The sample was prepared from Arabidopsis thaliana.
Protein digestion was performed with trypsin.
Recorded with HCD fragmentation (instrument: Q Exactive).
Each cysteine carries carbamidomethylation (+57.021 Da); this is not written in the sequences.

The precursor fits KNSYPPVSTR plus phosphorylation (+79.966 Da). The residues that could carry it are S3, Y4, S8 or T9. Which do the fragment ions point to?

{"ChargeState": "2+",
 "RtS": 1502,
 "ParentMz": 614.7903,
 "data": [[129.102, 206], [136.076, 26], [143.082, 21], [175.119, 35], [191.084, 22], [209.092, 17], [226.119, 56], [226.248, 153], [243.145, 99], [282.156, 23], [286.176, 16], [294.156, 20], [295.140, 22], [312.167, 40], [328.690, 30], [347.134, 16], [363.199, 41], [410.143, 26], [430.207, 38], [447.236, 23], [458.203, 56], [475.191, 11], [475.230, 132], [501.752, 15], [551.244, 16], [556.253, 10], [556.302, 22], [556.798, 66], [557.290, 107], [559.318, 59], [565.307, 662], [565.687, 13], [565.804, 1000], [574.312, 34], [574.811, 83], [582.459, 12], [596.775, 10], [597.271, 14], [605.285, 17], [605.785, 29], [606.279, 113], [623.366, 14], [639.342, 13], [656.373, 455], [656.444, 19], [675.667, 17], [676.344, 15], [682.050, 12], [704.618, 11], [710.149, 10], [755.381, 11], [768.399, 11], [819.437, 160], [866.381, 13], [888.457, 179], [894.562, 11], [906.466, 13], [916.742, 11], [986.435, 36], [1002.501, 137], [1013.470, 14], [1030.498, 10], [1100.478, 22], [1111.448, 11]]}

Evidence: b3 at 410.143 and y7 at 819.437. Fits S3. Does not fit Y4. Compatible with y5 at 559.318, y6 at 656.373 and y7 at 819.437: S3. Not compatible: S8. For y5 at 559.318, y6 at 656.373 and y7 at 819.437, S3 gives a match and placement on T9 gives none. The modification sits at S3, so the peptide is KNS[Phospho]YPPVSTR.

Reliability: secure
Assigned peaks:
- imm Y, 136.076
- y1, 175.119
- b2-NH3, 226.119
- b2, 243.145
- b3-H3PO4, 312.167
- y6++, 328.690
- y3, 363.199
- b3, 410.143
- b4-H3PO4, 475.230
- y9-H3PO4++, 501.752
- y5, 559.318
- prec-H3PO4++, 565.804
- prec-H2O++, 605.785
- prec-NH3++, 606.279
- y6-NH3, 639.342
- y6, 656.373
- b7-H3PO4, 768.399
- y7, 819.437
- b7, 866.381
- y8-H3PO4, 888.457
- y8, 986.435
- y9-H3PO4, 1002.501
- y9, 1100.478